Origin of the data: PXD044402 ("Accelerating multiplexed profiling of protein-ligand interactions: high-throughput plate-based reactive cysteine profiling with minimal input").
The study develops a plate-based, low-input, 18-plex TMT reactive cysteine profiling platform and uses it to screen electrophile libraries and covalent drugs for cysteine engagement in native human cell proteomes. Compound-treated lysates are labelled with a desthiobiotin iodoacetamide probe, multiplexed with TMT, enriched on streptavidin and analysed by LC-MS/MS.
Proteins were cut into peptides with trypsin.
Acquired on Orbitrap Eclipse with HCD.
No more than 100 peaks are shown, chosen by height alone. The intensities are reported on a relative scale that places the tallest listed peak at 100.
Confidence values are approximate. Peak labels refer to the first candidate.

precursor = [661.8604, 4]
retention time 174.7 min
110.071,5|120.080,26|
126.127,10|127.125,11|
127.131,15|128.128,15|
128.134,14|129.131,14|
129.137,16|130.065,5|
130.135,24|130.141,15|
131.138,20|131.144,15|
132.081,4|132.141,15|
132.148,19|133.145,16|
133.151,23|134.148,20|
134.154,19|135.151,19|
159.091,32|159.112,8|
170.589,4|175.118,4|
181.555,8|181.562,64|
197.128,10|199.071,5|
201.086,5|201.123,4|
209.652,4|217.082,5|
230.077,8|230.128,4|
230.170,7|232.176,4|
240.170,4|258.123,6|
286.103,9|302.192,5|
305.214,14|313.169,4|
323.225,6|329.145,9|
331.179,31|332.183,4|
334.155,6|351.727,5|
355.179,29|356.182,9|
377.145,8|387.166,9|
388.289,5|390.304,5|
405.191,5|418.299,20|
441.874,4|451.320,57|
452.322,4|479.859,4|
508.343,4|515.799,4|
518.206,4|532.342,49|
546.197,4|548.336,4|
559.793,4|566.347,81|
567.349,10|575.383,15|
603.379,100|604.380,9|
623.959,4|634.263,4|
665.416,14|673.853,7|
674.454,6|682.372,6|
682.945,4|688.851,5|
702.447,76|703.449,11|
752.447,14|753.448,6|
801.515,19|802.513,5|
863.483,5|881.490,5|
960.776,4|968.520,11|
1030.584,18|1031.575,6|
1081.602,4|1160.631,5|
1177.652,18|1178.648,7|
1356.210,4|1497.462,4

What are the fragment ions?
451.32: y1+ +K(+304.21) | 566.35: y2+ +D | 665.42: y3+ +V | 752.45: y4+ +S | 881.49: y5+ +E | 968.52: y6+ +S | 1081.60: y7+ +I | 418.30: b1+ +(+304.21)-L | 532.34: b2+ +N | 603.38: b3+ +A | 702.45: b4+ +V | 801.52: b5+ +V | 1030.58: b7+ +ND | 1177.65: b8+ +F | 548.34: y2-H2O+ | 863.48: y5-H2O+ | 1160.63: b8-NH3+ | 390.30: a1+ | 575.38: a3+ | 674.45: a4+ | 199.07: int. SE-H2O | 201.09: int. AE | 201.12: int. IS | 217.08: int. SE | 230.08: int. ND | 230.13: int. WA-CO | 258.12: int. WA | 329.15: int. VND | 334.16: int. FW | 377.15: int. NDF | 387.17: int. WAE | 405.19: int. FWA | 120.08: imm. F | 159.09: imm. W | 305.21: intact tag | 126.13: tag reporter | 127.13: tag reporter | 127.13: tag reporter | 128.13: tag reporter | 128.13: tag reporter | 129.13: tag reporter | 129.14: tag reporter | 130.14: tag reporter | 130.14: tag reporter | 131.14: tag reporter | 131.14: tag reporter | 132.14: tag reporter | 132.15: tag reporter | 133.15: tag reporter | 133.15: tag reporter | 134.15: tag reporter | 134.15: tag reporter | 135.15: tag reporter | 452.32: y1+ M+1 | 567.35: y2+ M+1 | 604.38: b3+ M+1 | 703.45: b4+ M+1 | 753.45: y4+ M+1 | 802.51: b5+ M+1 | 1178.65: b8+ M+1

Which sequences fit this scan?
(+304.21)-LNAVVNDFWAEISESVDK(+304.21) [0.99]

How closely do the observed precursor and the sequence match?
+3.2 ppm, based on a calculated m/z of 661.8583.